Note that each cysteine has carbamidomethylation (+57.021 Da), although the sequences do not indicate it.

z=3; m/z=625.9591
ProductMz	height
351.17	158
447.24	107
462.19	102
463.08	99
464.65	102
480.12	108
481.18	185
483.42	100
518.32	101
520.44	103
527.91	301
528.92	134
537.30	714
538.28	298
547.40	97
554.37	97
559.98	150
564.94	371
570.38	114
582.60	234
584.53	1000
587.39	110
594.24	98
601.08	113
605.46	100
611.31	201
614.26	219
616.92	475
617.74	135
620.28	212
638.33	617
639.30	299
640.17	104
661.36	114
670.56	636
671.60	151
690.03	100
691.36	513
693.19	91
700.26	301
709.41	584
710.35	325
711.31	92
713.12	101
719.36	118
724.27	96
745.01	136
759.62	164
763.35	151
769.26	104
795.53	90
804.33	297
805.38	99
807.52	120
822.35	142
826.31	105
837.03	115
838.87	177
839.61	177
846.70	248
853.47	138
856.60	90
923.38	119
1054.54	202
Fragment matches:
| m/z | ion |
|---|---|
| 584.53 | b11 2+ |
| 537.30 | y5 |
| 670.56 | b13 2+ |
| 638.33 | y6 |
| 709.41 | y7 |
| 691.36 | y13 2+ |
| 710.35 | y7 iso1 |
| 527.91 | b10 2+ |
| 639.30 | y6 iso1 |
| 538.28 | y5 iso1 |
| 1054.54 | b10 |
| 351.17 | y3 |
| 763.35 | b15 2+ |
| 822.35 | y8 |
| 923.38 | b9 |
| 837.03 | b16 2+ |
| 480.12 | y4 |
| 462.19 | b9 2+ or y4-H2O |
| 594.24 | b6 |
Hits:
1. NEGHGVEEAMIATGEFGK (confidence 0.99)
Modifications: none
Molecular formula: C79H122N22O29S
Calculated monoisotopic mass: 1874.8469 Da
Precursor mass error: +4.6 ppm
Order not shown by the fragments: N1-G5, E7-A9, G17-K18

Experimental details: Sample source (organism): Cutibacterium granulosum DSM 20700. Proteolysis: trypsin. Recorded with CID fragmentation (instrument: Orbitrap Fusion Lumos). The fragment scans are low resolution (about ±0.5 m/z).